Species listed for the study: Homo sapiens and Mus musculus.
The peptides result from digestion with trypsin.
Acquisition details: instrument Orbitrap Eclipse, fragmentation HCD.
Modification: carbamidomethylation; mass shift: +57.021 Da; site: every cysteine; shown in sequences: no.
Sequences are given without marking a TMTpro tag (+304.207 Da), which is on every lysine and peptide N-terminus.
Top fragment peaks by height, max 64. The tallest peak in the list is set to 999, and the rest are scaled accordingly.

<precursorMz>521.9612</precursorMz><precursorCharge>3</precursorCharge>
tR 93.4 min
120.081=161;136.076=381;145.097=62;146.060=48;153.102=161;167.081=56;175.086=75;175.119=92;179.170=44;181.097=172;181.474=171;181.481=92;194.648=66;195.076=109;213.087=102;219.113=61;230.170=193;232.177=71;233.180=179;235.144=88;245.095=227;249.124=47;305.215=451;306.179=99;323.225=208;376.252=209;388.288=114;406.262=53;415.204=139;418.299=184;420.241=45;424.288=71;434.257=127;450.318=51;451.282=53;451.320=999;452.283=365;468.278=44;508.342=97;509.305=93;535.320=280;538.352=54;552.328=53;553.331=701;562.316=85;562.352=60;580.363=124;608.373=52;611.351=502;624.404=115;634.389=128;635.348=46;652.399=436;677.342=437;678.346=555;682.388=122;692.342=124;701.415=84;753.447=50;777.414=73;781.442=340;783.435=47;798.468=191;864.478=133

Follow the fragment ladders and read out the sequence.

The precursor ion at m/z 521.9612 carries charge 3+, so its neutral mass is 1562.862 Da.

The y-ion series, read from the C-terminus, with a start of 19.018 (water plus a proton):
y1 451.320: +432.302 = K(+304.21)
y2 611.351: +160.031 = C(+57.02)
y3 682.388: +71.037 = A
y4 783.435: +101.047 = T
The gap from the last y ion to the whole peptide (MH+) is 780.43, which corresponds to a stretch that the mass alone does not identify

The b series goes from the N-terminus, and its starting value is a proton (1.007):
b1 452.283: +451.276 = F with the terminal +304.21
b2 553.331: +101.048 = T
b3 652.399: +99.068 = V
b4 781.442: +129.043 = E

Match: FTVETACK, calculated mass 1562.862 Da.

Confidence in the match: secure
Matched peaks:
- 120.081: imm. F
- 305.215: whole tag
- 306.179: y2^2
- 424.288: a1
- 451.320: y1
- 452.283: b1
- 535.320: b2-H2O
- 553.331: b2
- 611.351: y2
- 624.404: a3
- 634.389: b3-H2O
- 652.399: b3
- 682.388: y3
- 753.447: a4
- 781.442: b4
- 783.435: y4
- 864.478: b5-H2O